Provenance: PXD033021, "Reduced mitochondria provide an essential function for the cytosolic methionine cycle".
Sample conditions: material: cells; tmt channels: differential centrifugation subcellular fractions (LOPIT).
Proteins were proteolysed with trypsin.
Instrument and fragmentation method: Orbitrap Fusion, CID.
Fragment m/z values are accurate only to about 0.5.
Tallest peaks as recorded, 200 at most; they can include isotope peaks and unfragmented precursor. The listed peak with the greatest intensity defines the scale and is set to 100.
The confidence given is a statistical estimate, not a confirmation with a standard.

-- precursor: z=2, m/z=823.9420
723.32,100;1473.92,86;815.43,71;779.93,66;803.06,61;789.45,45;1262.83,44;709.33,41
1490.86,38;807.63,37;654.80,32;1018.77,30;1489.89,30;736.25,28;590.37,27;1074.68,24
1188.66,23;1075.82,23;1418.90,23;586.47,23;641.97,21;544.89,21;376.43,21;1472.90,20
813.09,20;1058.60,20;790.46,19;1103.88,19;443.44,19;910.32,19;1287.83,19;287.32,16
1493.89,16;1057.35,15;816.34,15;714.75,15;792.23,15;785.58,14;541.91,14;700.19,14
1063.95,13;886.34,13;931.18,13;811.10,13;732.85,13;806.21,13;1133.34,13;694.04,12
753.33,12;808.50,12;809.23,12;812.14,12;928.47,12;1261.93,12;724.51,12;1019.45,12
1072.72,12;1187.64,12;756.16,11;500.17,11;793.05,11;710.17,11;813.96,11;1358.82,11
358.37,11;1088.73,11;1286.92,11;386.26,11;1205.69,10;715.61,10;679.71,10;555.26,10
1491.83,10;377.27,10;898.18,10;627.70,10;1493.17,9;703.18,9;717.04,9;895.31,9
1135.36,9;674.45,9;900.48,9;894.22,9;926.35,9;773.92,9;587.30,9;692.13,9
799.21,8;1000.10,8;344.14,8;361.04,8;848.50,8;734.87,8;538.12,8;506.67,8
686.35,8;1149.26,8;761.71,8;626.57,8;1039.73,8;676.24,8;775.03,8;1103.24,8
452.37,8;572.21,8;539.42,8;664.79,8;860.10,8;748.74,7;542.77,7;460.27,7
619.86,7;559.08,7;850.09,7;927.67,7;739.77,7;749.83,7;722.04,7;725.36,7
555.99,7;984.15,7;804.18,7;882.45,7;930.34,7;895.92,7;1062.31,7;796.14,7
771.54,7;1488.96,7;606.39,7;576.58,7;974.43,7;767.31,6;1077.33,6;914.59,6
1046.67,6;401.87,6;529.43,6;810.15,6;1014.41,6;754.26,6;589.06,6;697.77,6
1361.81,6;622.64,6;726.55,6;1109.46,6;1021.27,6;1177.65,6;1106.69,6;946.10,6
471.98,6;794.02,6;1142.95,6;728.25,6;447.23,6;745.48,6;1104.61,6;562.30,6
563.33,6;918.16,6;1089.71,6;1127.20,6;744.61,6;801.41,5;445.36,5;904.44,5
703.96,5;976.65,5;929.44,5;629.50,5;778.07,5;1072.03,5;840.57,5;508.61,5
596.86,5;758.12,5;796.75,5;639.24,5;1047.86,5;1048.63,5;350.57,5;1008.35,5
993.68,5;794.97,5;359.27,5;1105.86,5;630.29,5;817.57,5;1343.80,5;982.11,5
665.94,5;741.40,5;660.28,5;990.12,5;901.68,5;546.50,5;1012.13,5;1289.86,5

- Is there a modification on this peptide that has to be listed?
  Yes, a TMT 6/10/11-plex tag on the N-terminus.

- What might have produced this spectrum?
  (tmt)-GVGFYSSFLVADR, firm

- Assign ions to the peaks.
  287.32 is b1, 358.37 is a2, 361.04 is y6(2+) or y3, 386.26 is b2, 443.44 is b3, 460.27 is y4, 590.37 is b4, 753.33 is b5, 754.26 is b5 iso1, 807.63 is y7, 808.50 is y7 iso1, 815.43 is precursor-18(2+), 840.57 is b6, 927.67 is b7, 1074.68 is b8, 1187.64 is b9 or y10-17, 1261.93 is y11, 1286.92 is b10, 1343.80 is y12-17, 1472.90 is b12

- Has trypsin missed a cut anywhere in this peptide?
  No site was missed.

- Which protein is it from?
  Endoplasmin (PAPYR_2601, A0ABQ8UPP2), residues 145 to 157.

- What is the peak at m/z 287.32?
  Peak m/z 287.32 -> b1: the first residue (G), charge 1+.